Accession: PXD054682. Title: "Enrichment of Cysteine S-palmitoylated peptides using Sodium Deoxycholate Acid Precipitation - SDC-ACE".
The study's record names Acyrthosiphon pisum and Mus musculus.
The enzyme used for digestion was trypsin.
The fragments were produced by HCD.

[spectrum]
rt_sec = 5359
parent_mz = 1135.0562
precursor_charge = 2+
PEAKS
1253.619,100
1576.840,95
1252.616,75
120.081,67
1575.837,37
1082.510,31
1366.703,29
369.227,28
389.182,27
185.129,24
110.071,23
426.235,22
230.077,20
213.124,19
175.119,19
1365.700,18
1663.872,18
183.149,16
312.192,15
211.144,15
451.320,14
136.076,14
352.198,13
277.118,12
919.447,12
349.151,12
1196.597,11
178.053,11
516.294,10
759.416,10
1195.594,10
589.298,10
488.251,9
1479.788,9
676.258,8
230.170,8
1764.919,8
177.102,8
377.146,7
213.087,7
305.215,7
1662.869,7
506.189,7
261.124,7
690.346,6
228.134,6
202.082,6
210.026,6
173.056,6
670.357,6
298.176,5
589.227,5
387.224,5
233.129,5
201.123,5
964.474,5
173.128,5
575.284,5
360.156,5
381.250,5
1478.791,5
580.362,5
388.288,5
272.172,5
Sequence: DGGFETSPLIGIYC(cam)GSVFPPR
Posterior probability: 0.99
Competing matches: none found
Elemental formula: C103H153N25O31S | Theoretical neutral mass: 2268.0885 Da | Mass error: +4.1 ppm | Source protein: Cubilin (Cubn, Q9JLB4)
Fragment ions:
1253.62 y11 isotope
1252.62 y11
120.08 imm F
1575.84 y14
1082.51 y9
1366.70 y12 isotope
369.23 y3
230.08 b3
175.12 y1
1365.70 y12
183.15 internal PL-CO
211.14 internal PL
136.08 imm Y
352.20 y3-NH3
277.12 internal FE
919.45 y8
349.15 a4
1196.60 y10 isotope
516.29 y4
759.42 y7
1195.59 y10
589.30 y10-H2O²⁺
676.26 b7-H2O
377.15 b4
1662.87 y15
506.19 b5
202.08 a3
173.06 b2
298.18 internal SPL
589.23 b6-H2O
381.25 internal PLIG
1478.79 y13
272.17 y2